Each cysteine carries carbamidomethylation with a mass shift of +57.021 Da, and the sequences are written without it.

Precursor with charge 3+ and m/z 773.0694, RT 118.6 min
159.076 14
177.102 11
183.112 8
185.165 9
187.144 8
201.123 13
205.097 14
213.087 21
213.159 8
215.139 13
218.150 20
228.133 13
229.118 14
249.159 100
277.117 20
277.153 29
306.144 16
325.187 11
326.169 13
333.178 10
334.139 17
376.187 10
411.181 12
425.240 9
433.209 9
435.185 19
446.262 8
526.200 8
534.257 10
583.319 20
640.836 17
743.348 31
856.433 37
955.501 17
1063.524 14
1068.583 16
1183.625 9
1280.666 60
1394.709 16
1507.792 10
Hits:
#1 YLTGFEVLNPDLVICHLDAK [confident, 99%]
Elemental formula: C106H165N25O31S
Calculated mass: 2316.1824 Da
Matched intensity: 93%
Neutral mass: 2316.186 Da
Annotated peaks:
159.076 14 TG internal
177.102 11 GF-CO internal
183.112 8 unassigned
185.165 9 VL-CO internal
187.144 8 LT-CO internal
201.123 13 y2-NH3
205.097 14 GF internal
213.087 21 PD internal
213.159 8 VL internal
215.139 13 LT internal
218.150 20 y2
228.133 13 LN internal
229.118 14 EV internal
249.159 100 a2
277.117 20 FE internal
277.153 29 b2
306.144 16 TGF internal
325.187 11 LNP internal
326.169 13 PDL internal
333.178 10 y3
334.139 17 GFE internal
376.187 10 FEV internal
411.181 12 ICH internal
425.240 9 PDLV internal
433.209 9 GFEV internal
435.185 19 TGFE internal
446.262 8 y4
526.200 8 unassigned
534.257 10 unassigned
583.319 20 y5
640.836 17 y11++
743.348 31 y6
856.433 37 y7
955.501 17 y8
1063.524 14 unassigned
1068.583 16 y9
1183.625 9 unassigned
1280.666 60 y11
1394.709 16 y12
1507.792 10 y13

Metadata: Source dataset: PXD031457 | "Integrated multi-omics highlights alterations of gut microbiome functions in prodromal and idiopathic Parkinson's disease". The proteins were cleaved with trypsin. Measured on Q Exactive HF.